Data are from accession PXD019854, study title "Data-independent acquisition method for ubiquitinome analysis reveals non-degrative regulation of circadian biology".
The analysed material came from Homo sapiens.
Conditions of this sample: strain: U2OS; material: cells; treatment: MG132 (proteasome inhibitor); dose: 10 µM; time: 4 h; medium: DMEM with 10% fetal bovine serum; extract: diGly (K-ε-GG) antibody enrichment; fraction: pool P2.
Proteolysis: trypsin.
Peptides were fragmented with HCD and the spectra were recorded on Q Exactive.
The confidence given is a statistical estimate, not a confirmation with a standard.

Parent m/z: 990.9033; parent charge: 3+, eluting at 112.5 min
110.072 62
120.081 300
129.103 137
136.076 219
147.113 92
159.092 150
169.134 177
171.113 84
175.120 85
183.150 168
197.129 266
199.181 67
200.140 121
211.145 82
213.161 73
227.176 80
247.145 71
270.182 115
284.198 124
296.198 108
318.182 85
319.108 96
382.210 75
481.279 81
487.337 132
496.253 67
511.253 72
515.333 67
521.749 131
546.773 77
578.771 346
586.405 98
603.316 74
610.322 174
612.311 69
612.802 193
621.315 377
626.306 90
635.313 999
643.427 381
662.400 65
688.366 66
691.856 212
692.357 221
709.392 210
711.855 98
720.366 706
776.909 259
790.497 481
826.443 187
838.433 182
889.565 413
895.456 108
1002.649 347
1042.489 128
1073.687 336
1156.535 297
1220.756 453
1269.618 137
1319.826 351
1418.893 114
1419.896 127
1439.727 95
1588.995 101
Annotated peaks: y1 +K = 147.11, y4 +ALR = 487.34, y5 +V = 586.41, y6 +G = 643.43, y7 +F = 790.50, y8 +V = 889.57, y9 +I = 1002.65, y10 +A = 1073.69, y11 +F = 1220.76, y12 +V = 1319.83, y13 +V = 1418.89, y15 +GL = 1589.00, b2 +PV = 197.13, b3 +V = 296.20, b5 +GQ = 481.28, b6 +E = 610.32, b7 +V = 709.39, b8 +E = 838.43, b9 +G = 895.46, b10 +M(+15.99) = 1042.49, b11 +N = 1156.54, b12 +I = 1269.62, b14 +LG = 1439.73, y1-18 = 129.10, y3-17(2+) = 200.14, b7-17 = 692.36, a2 = 169.13, int LG = 171.11, int IL-28 = 199.18, int LV = 213.16, int IL = 227.18, int VF = 247.15, int GLV = 270.18, int ILG = 284.20, int VFA = 318.18, int GM(+15.99)N = 319.11, Imm-F = 120.08, y13 M+1 = 1419.90
Interpretation: PVVGQEVEGM(+15.99)NILGLVVFAIVFGVALRK - 0.70; else other - 0.30
Precursor neutral mass: 2969.688 Da